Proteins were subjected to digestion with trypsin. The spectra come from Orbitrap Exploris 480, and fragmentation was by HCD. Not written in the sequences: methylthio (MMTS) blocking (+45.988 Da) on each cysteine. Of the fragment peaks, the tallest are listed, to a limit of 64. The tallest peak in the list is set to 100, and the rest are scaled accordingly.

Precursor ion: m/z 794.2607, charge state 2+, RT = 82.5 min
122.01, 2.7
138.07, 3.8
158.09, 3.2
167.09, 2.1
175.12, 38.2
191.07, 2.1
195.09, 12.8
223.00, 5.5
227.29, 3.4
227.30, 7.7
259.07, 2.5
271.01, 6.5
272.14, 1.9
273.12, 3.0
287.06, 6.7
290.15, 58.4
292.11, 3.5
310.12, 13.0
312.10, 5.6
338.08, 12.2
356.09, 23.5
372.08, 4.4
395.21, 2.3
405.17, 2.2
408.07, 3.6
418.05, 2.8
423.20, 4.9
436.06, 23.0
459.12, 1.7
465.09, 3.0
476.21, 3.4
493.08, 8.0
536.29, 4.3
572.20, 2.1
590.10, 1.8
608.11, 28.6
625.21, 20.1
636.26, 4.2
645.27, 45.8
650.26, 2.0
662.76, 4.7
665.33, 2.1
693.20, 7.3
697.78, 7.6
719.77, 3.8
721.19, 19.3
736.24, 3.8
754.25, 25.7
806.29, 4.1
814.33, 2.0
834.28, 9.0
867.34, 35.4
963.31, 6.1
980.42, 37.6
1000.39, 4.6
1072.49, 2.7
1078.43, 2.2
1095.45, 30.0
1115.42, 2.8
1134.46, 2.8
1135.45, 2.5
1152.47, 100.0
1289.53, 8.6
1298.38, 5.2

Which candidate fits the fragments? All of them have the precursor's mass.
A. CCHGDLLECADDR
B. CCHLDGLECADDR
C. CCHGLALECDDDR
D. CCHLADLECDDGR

A - CCHGDLLECADDR.

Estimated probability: 99%
Peak labels: y10 (1152.47); y2 (290.15); y11^2 (645.27); y1 (175.12); y8 (980.42); y7 (867.34); y9 (1095.45); b5 (608.11); y6 (754.25); b3 (436.06); y5 (625.21); b6 (721.19); int(HGD) (310.12); int(HG) (195.09); b7 (834.28); y11 (1289.53); b4 (493.08); a6 (693.20); int(CH) (287.06); a2 (271.01); b8 (963.31); b11 (1298.38); int(HGDL) (423.20); y11-H2O^2 (636.26); a7 (806.29); y12^2 (719.77); y6-H2O (736.24); a3 (408.07); y4 (476.21); y1-NH3 (158.09); a4 (465.09); y2-NH3 (273.12); b3-H2O (418.05); y10-H2O (1134.46); a1 (122.01); y10-NH3 (1135.45); int(CH-CO) (259.07); y9-NH3 (1078.43); y3 (405.17); int(HG-CO) (167.09); y2-H2O (272.14); b5-H2O (590.10); int(CHGD) (459.12)